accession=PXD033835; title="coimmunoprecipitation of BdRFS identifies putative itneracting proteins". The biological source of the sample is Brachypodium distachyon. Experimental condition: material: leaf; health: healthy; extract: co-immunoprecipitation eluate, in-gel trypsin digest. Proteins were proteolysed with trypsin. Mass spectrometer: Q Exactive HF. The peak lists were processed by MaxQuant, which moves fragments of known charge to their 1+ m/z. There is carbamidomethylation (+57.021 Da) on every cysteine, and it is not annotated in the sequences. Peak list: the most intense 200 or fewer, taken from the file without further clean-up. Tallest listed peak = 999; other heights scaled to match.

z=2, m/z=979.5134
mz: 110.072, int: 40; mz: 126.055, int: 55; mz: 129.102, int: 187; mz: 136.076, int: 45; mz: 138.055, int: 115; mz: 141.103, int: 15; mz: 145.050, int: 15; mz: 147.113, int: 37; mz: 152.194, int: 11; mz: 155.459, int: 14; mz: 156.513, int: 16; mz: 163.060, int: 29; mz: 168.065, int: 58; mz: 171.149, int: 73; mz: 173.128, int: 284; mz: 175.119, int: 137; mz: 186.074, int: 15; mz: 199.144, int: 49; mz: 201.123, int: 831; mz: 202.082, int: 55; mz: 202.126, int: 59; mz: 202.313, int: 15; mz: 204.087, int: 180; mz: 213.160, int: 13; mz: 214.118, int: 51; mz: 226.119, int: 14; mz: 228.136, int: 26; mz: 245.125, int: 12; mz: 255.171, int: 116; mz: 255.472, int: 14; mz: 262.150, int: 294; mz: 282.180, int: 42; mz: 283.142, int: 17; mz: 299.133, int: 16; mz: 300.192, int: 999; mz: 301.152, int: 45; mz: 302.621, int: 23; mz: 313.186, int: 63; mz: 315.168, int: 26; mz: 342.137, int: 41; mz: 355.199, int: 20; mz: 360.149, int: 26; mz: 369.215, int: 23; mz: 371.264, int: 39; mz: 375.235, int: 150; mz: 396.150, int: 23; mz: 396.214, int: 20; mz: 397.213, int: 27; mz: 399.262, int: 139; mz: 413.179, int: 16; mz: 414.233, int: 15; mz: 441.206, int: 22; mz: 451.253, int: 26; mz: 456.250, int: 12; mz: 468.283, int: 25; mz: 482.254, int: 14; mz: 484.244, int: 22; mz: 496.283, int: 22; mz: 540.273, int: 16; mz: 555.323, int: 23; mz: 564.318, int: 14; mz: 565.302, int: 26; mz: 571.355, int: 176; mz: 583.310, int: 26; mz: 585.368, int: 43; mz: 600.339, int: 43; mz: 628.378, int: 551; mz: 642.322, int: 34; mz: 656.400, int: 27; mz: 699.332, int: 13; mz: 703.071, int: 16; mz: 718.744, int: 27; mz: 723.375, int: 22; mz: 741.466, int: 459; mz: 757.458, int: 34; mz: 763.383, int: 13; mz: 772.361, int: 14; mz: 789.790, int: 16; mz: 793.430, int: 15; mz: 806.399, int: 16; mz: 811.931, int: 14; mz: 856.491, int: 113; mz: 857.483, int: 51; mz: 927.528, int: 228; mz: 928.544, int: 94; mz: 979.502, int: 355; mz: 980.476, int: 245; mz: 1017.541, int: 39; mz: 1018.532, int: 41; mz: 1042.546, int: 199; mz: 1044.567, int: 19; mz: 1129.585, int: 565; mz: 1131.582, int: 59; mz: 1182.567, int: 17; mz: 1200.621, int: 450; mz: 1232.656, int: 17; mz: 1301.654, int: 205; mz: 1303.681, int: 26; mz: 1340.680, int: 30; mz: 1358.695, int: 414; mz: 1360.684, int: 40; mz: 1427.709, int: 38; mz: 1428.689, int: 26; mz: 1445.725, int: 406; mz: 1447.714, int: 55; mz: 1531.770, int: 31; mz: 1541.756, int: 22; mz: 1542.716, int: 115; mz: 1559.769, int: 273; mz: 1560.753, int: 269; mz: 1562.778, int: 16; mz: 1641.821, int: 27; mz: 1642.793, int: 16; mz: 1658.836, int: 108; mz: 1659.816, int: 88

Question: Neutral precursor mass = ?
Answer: 1957.012 Da, found by subtracting 1.00728 from the m/z and multiplying the difference by 2.

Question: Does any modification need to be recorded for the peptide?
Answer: No, none.

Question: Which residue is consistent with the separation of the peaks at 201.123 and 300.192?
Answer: The step is 99.069; valine (V) has residue mass 99.068 and matches it.

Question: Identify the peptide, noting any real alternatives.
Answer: SLVVNSGTASDADLGPVISR (prob. 0.99)

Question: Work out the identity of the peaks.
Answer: 171.15 internal VV-CO; 173.13 a2; 175.12 y1; 199.14 internal VV; 201.12 b2; 202.08 internal NS; 202.13 b2 M+1; 213.16 internal LV; 214.12 internal VN; 245.13 y2-NH3; 262.15 y2; 282.18 b3-H2O; 283.14 internal VNS-H2O; 300.19 b3; 301.15 internal VNS; 313.19 internal VVN; 360.15 internal NSGT; 371.26 a4; 375.24 y3; 399.26 b4; 496.28 b5-NH3; 565.30 y11²⁺; 571.36 y5; 583.31 b6-NH3; 600.34 b6; 628.38 y6; 723.38 y15²⁺; 741.47 y7; 856.49 y8; 927.53 y9; 1042.55 y10; 1129.59 y11; 1200.62 y12; 1301.65 y13; 1340.68 y14-H2O; 1358.70 y14; 1427.71 y15-H2O; 1428.69 y15-NH3; 1445.73 y15; 1541.76 y16-H2O; 1559.77 y16; 1641.82 y17-NH3; 1658.84 y17

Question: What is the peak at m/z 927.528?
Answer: The peak at m/z 927.528 is y9: the last 9 residues (ADLGPVISR), charge 1+.

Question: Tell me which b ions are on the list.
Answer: b2, b3, b4 and b6.